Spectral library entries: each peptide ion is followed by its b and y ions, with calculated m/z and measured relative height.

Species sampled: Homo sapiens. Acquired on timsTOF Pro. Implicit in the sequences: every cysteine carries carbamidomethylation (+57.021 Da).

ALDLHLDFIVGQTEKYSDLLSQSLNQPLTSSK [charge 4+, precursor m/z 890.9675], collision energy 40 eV
'234.145' '35' <y2>,
'300.155' '40' <b3>,
'321.177' '81' <y3>,
'422.225' '73' <y4>,
'535.309' '33' <y5>,
'550.298' '35' <b5>,
'632.361' '67' <y6>,
'645.338' '40' <y12++>,
'663.382' '17' <b6>,
'760.420' '4' <y7>,
'776.904' '32' <b14++>,
'778.409' '11' <b7>,
'840.951' '47' <b15++>,
'874.463' '51' <y8>,
'925.478' '24' <b8>,
'940.984' '50' <y17++>,
'987.547' '16' <y9>,
'1023.513' '100' <b18++>,
'1038.562' '17' <b9>,
'1074.579' '12' <y10>,
'1080.055' '49' <b19++>,
'1136.597' '29' <b20++>,
'1137.630' '20' <b10>,
'1180.113' '33' <b21++>,
'1202.638' '30' <y11>,
'1287.658' '29' <b23++>,
'1322.710' '5' <b12>

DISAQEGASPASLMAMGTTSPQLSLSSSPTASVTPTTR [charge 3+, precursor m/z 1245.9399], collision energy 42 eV
'387.187' '51' <b4>,
'474.267' '100' <y4>,
'515.780' '77' <y10++>,
'575.315' '38' <y5>,
'644.289' '56' <b6>,
'674.383' '38' <y6>,
'761.415' '45' <y7>,
'772.347' '40' <b8>,
'859.379' '48' <b9>,
'915.484' '50' <y18++>,
'1027.469' '40' <b11>,
'1030.553' '54' <y10>,
'1088.558' '38' <y22++>,
'1117.585' '20' <y11>,
'1154.078' '45' <y23++>,
'1189.597' '53' <y24++>,
'1204.617' '18' <y12>,
'1227.585' '31' <b13>,
'1291.649' '33' <y13>,
'1439.220' '54' <y29++>

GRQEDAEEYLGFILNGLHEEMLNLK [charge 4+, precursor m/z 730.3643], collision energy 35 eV
'458.194' '43' <b8++>,
'471.231' '21' <b4>,
'487.324' '28' <y4>,
'539.725' '29' <b9++>,
'586.258' '35' <b5>,
'592.311' '41' <y10++>,
'596.267' '26' <b10++>,
'618.364' '18' <y5>,
'649.332' '23' <y11++>,
'657.295' '34' <b6>,
'705.874' '35' <y12++>,
'747.407' '33' <y6>,
'762.416' '75' <y13++>,
'786.338' '20' <b7>,
'864.461' '30' <y15++>,
'876.450' '25' <y7>,
'915.380' '100' <b8>,
'921.003' '35' <y16++>,
'1013.508' '18' <y8>,
'1067.056' '51' <y18++>,
'1078.444' '11' <b9>,
'1126.593' '30' <y9>,
'1183.614' '14' <y10>,
'1248.549' '15' <b11>,
'1297.657' '42' <y11>,
'1410.741' '24' <y12>

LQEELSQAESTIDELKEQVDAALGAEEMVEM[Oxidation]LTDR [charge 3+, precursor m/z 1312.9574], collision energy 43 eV
'391.194' '70' <y3>,
'500.235' '80' <b4>,
'504.278' '96' <y4>,
'700.351' '100' <b6>,
'780.356' '46' <y6>,
'828.410' '46' <b7>,
'899.447' '32' <b8>,
'1086.039' '25' <b19++>,
'1179.071' '87' <b21++>,
'1214.590' '24' <b22++>,
'1396.608' '20' <y12>

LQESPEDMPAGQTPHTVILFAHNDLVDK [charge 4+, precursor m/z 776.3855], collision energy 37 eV
'371.193' '55' <b3>,
'458.225' '73' <b4>,
'589.319' '43' <y5>,
'703.362' '57' <y6>,
'799.347' '37' <b7>,
'840.421' '79' <y7>,
'859.965' '100' <y15++>,
'911.458' '94' <y8>,
'974.518' '78' <y17++>,
'1003.029' '79' <y18++>,
'1038.547' '64' <y19++>,
'1087.074' '51' <y20++>,
'1171.611' '56' <y10>,
'1210.107' '8' <y22++>,
'1284.695' '29' <y11>

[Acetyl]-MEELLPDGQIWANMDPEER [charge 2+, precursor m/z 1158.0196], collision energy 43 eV
'303.101' '33' <b2>,
'432.144' '46' <b3>,
'530.257' '50' <y4>,
'545.228' '48' <b4>,
'645.284' '63' <y5>,
'658.312' '100' <b5>,
'776.324' '48' <y6>,
'890.367' '51' <y7>,
'961.404' '65' <y8>,
'1147.484' '32' <y9>,
'1168.555' '51' <b10>,
'1657.728' '37' <y14>

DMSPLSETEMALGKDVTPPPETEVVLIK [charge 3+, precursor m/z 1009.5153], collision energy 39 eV
'334.107' '89' <b3>,
'431.159' '84' <b4>,
'472.349' '97' <y4>,
'544.244' '85' <b5>,
'611.358' '37' <y11++>,
'661.882' '100' <y12++>,
'760.318' '66' <b7>,
'861.488' '75' <y16++>,
'903.418' '36' <b17++>,
'951.945' '88' <b18++>,
'953.548' '88' <y18++>,
'990.408' '65' <b9>,
'1019.069' '77' <y19++>,
'1027.603' '65' <y9>,
'1134.114' '49' <y21++>,
'1221.709' '49' <y11>

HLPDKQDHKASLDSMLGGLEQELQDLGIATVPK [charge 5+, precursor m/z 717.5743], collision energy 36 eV
'251.150' '91' <b2>,
'463.230' '58' <b4>,
'486.238' '83' <b8++>,
'515.319' '42' <y5>,
'628.403' '58' <y6>,
'629.320' '70' <b11++>,
'642.364' '78' <y12++>,
'685.424' '66' <y7>,
'685.862' '68' <b12++>,
'706.393' '66' <y13++>,
'743.376' '27' <b13++>,
'786.892' '82' <b14++>,
'798.508' '64' <y8>,
'852.412' '57' <b15++>,
'908.954' '70' <b16++>,
'913.535' '43' <y9>,
'937.465' '64' <b17++>,
'965.976' '100' <b18++>,
'971.469' '58' <b8>,
'1022.518' '43' <b19++>,
'1041.594' '47' <y10>,
'1087.039' '80' <b20++>,
'1154.678' '85' <y11>

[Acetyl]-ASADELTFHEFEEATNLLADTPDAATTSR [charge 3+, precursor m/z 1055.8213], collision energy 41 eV
'363.199' '20' <y3>,
'460.228' '37' <y9++>,
'464.246' '21' <y4>,
'516.194' '21' <b5>,
'535.283' '33' <y5>,
'606.321' '40' <y6>,
'609.802' '35' <y12++>,
'645.786' '31' <b11++>,
'666.344' '27' <y13++>,
'710.307' '36' <b12++>,
'721.348' '25' <y7>,
'730.325' '34' <b7>,
'773.889' '29' <y15++>,
'774.828' '33' <b13++>,
'810.347' '44' <b14++>,
'818.400' '100' <y8>,
'860.870' '40' <b15++>,
'873.929' '35' <y17++>,
'917.892' '33' <b16++>,
'919.448' '19' <y9>,
'974.434' '97' <b17++>,
'1014.453' '13' <b9>,
'1030.976' '28' <b18++>,
'1034.475' '31' <y10>,
'1066.495' '42' <b19++>,
'1105.512' '20' <y11>,
'1174.532' '30' <b21++>,
'1218.569' '39' <y22++>,
'1218.596' '21' <y12>,
'1290.564' '10' <b11>,
'1316.090' '23' <b24++>,
'1419.606' '20' <b12>,
'1548.649' '24' <b13>,
'1617.808' '19' <y16>

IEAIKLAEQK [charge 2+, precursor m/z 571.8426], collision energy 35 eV
'243.134' '100' <b2>,
'314.171' '73' <b3>,
'404.214' '81' <y3>,
'475.251' '73' <y4>,
'555.350' '70' <b5>,
'588.335' '56' <y5>,
'668.434' '46' <b6>,
'716.430' '63' <y6>,
'739.471' '84' <b7>,
'829.514' '62' <y7>,
'868.514' '9' <b8>,
'900.551' '44' <y8>,
'1029.594' '62' <y9>

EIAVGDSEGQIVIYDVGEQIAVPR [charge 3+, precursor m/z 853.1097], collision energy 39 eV
'371.240' '58' <y3>,
'413.239' '63' <b4>,
'555.361' '81' <y5>,
'623.825' '75' <y11++>,
'672.320' '100' <b7>,
'683.420' '82' <y6>,
'812.462' '25' <y7>,
'858.384' '58' <b9>,
'869.484' '17' <y8>,
'968.552' '20' <y9>,
'986.443' '60' <b10>,
'1044.534' '62' <y19++>,
'1083.579' '12' <y10>,
'1099.527' '61' <b11>,
'1198.595' '47' <b12>,
'1246.643' '34' <y11>,
'1474.742' '50' <b14>